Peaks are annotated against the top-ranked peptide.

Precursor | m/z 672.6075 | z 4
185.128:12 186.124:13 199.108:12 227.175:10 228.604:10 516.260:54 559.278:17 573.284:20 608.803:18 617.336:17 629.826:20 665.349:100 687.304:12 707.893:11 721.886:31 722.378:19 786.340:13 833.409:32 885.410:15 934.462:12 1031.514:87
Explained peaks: 617.34 is y5, 833.41 is y7, 934.46 is y8, 1031.51 is y9, 516.26 is y9(2+), 186.12 is b2, 573.28 is b11(2+), 629.83 is b12(2+), 665.35 is b13(2+), 721.89 is b14(2+), 185.13 is int LA, 199.11 is int TP, 227.18 is int LI
Assignment: GKMTQDKADAVLALITPTTDYAHVK
Posterior probability: 90%
PTMs: none
Cleavages seen: 9 of 24
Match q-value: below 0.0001
Species: Caulobacter vibrioides

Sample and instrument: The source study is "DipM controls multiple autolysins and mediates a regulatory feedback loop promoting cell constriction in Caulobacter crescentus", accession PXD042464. Biological source: Caulobacter vibrioides. The sample: strain: NA1000 derivative; material: cells; extract: anti-FLAG co-immunoprecipitation after formaldehyde crosslinking. Enzyme: trypsin. MS instrument: Q Exactive Plus | fragmentation: HCD.